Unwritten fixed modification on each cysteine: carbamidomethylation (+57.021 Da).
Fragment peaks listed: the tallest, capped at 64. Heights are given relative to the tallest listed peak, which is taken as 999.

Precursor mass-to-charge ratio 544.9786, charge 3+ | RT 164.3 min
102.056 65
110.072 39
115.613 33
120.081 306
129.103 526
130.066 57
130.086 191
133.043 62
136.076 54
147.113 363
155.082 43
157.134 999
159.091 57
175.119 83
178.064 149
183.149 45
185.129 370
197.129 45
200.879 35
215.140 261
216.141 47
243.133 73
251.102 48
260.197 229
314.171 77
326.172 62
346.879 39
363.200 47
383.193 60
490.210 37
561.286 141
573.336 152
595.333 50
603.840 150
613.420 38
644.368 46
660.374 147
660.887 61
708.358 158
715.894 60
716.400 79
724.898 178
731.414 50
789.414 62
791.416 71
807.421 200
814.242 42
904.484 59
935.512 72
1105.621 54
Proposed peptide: ALELTGLKVFGN(+0.98)EIK (confident, 99%)
PTMs: deamidation on N12
Protein match: Nucleolin (NCL, P19338)
Observed mass: 1631.914 Da
Stretches of unproven order: A1-L2, G6-L7, G11-E13
Annotation:
102.056 65 imm(E)
110.072 39 ?
115.613 33 ?
120.081 306 imm(F)
129.103 526 y1-18
130.066 57 ?
130.086 191 y1-17
133.043 62 ?
136.076 54 ?
147.113 363 y1
155.082 43 ?
157.134 999 a2
159.091 57 ?
175.119 83 ?
178.064 149 ?
183.149 45 ?
185.129 370 b2
197.129 45 int. LT-18
200.879 35 ?
215.140 261 int. LT
216.141 47 ?
243.133 73 int. LE
251.102 48 ?
260.197 229 y2
314.171 77 b3
326.172 62 ?
346.879 39 ?
363.200 47 ?
383.193 60 ?
490.210 37 ?
561.286 141 y5
573.336 152 ?
595.333 50 y11-17^2
603.840 150 y11^2
613.420 38 ?
644.368 46 ?
660.374 147 y12^2
660.887 61 ?
708.358 158 y6
715.894 60 y13-18^2
716.400 79 y13-17^2
724.898 178 y13^2
731.414 50 ?
789.414 62 y7-18
791.416 71 ?
807.421 200 y7
814.242 42 ?
904.484 59 ?
935.512 72 y8
1105.621 54 y10

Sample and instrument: Sample origin: Homo sapiens. Recorded for this sample: material: peripheral blood mononuclear cells; treatment: inflammatory stimulation plus dexamethasone; extract: cytoplasmic proteins. Cleaved with trypsin. Fragment ions were generated by HCD.